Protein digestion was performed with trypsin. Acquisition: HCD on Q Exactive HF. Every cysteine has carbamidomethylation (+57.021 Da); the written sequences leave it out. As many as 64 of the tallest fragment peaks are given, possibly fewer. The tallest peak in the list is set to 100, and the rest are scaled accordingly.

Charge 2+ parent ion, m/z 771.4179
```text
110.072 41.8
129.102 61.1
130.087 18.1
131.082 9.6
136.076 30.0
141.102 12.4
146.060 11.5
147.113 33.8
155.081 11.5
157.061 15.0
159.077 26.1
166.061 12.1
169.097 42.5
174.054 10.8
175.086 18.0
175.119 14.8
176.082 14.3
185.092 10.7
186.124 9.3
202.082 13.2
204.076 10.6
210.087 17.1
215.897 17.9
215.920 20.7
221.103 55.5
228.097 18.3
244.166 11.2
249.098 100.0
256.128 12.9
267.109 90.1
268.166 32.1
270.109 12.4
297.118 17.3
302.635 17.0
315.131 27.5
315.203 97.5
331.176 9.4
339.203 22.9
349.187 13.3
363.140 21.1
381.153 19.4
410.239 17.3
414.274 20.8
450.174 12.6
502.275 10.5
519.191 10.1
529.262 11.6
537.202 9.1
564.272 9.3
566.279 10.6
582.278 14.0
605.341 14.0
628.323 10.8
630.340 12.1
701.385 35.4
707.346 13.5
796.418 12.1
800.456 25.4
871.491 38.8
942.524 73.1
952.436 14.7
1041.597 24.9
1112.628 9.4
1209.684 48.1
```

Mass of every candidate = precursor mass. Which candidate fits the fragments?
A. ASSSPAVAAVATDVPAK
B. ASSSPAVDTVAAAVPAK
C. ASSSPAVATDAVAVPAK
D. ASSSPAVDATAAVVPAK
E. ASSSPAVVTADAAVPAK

The answer is ASSSPAVAAVATDVPAK, option A. b and y ions matched in the spectrum: 13 for A, 9 for B, 10 for C, 9 for D and 9 for E.

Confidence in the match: high
Fragment assignments:
mz,ion
147.113,y1
315.203,y3
414.274,y4
630.340,y6
701.385,y7
800.456,y8
871.491,y9
942.524,y10
1041.597,y11
1112.628,y12
1209.684,y13
605.341,y13²⁺
159.077,b2
129.102,y1-H2O
130.087,y1-NH3
228.097,b3-H2O
315.131,b4-H2O
131.082,a2
256.128,int SPA
268.166,int PAV
339.203,int PAVA
410.239,int PAVAA